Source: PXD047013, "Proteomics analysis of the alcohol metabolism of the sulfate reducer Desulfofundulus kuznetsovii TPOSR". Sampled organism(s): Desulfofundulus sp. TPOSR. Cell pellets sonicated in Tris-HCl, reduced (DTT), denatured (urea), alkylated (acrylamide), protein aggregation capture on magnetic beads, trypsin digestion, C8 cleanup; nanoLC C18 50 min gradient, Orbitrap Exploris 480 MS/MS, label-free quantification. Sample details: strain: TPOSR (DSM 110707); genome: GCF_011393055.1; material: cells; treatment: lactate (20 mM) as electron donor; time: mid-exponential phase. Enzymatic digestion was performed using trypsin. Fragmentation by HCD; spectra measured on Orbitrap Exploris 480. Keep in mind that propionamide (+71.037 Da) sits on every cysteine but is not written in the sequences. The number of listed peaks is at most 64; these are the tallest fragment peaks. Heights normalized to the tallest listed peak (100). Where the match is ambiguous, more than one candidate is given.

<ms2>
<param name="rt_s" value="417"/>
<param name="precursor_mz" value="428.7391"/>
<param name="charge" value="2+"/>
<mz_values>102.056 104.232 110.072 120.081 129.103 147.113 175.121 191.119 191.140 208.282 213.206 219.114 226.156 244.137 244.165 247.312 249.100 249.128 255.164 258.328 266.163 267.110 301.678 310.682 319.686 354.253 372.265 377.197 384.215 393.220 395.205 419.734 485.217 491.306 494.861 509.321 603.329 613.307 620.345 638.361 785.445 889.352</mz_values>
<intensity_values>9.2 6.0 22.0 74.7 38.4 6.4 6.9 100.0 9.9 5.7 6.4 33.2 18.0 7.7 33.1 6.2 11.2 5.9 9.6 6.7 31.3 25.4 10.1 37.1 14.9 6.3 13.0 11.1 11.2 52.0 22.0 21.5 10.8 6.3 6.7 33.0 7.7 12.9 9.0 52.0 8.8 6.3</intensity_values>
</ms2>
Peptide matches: {"AFEHKPK": "almost certain, 99%"}
Precursor error: +3.9 ppm | Share of listed intensity explained: 88% | Backbone bonds with an ion: 6 of 6 | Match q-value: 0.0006 | Measured neutral mass: 855.464 Da | Peptide ends: one end was not made by the enzyme | Residues the ladder does not order: none
Peak labels: 102.056 [immonium E], 110.072 [immonium H], 120.081 [immonium F], 129.103 [y1-H2O], 147.113 [y1], 191.119 [a2], 219.114 [b2], 226.156 [y2-H2O], 244.165 [y2], 249.100 [int. EH-H2O], 255.164 [y4++], 266.163 [int. HK], 267.110 [int. EH], 310.682 [y5-H2O++], 319.686 [y5++], 354.253 [y3-H2O], 372.265 [y3], 377.197 [int. EHK-H2O], 384.215 [y6-H2O++], 393.220 [y6++], 395.205 [int. EHK], 419.734 [precursor-H2O++], 485.217 [b4], 509.321 [y4], 613.307 [b5], 620.345 [y5-H2O], 638.361 [y5], 785.445 [y6]